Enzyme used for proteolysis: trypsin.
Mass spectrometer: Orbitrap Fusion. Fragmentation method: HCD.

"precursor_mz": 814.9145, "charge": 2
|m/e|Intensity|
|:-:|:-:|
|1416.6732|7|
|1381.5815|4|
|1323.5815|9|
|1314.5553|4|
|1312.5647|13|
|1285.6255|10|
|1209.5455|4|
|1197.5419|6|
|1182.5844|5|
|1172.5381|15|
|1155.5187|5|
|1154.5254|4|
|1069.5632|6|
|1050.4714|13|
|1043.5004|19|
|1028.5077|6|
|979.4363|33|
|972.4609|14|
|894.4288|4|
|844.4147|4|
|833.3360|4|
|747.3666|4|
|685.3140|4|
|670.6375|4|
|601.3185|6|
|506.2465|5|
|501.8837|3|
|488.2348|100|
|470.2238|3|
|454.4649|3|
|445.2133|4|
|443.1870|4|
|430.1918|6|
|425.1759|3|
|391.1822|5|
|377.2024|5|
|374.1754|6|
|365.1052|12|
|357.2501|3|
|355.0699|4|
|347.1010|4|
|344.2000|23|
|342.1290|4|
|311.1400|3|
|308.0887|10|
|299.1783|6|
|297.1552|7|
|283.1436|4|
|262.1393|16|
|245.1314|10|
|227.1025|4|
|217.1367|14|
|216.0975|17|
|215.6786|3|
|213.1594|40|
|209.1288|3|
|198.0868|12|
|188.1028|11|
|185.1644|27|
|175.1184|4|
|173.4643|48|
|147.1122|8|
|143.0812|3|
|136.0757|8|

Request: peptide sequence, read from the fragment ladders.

The neutral mass calculated from the precursor m/z 814.9145 and charge 2+ is 1627.814 Da.

y ladder as read from the C-terminus, with water plus a proton (19.018) as the base:
y1 147.1122: +128.0944 = K
y2 262.1393: +115.0271 = D
y3 391.1822: +129.0429 = E
y4 488.2348: +97.0526 = P
y5 601.3185: +113.0837 = L/I
y? 972.4609: +371.1424 = unidentified residues
y? 1043.5004: +71.0395 = A
y? 1172.5381: +129.0377 = E
y? 1285.6255: +113.0874 = L/I
y? 1416.6732: +131.0477 = M
Taking the last y ion from MH+ leaves 212.15 = a gap (could be L/I + V, in either order)

The b-ion series, read from the N-terminus, with a start of 1.007 (one proton):
b2 213.1594: +212.1521 = a gap (could be L/I + V, in either order)
b3 344.2000: +131.0406 = M
b? 1028.5077: +684.3077 = unidentified residues

Putting the steps together: (212.1521 Da)MLEA(371.1424 Da)LPEDK. This is not a full sequence. Read L as L or I.

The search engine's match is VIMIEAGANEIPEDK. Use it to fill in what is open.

212.1521 = VI (calculated 212.152)
371.1424 = GANE (calculated 371.144)
The peptide's calculated mass is 1627.813 Da.

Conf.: 99%
Peaks accounted for:
- y1, 147.11
- a2, 185.16
- b2, 213.16
- int. IM-CO, 217.14
- int. PE, 227.10
- int. IM, 245.13
- y2, 262.14
- int. PED, 342.13
- b3, 344.20
- int. MIE, 374.18
- y3, 391.18
- int. MIEA, 445.21
- y4-H2O, 470.22
- y4, 488.23
- y5, 601.32
- y9, 972.46
- b10, 1028.51
- y10, 1043.50
- y11-H2O, 1154.53
- y11-NH3, 1155.52
- y11, 1172.54
- y12, 1285.63
- y13, 1416.67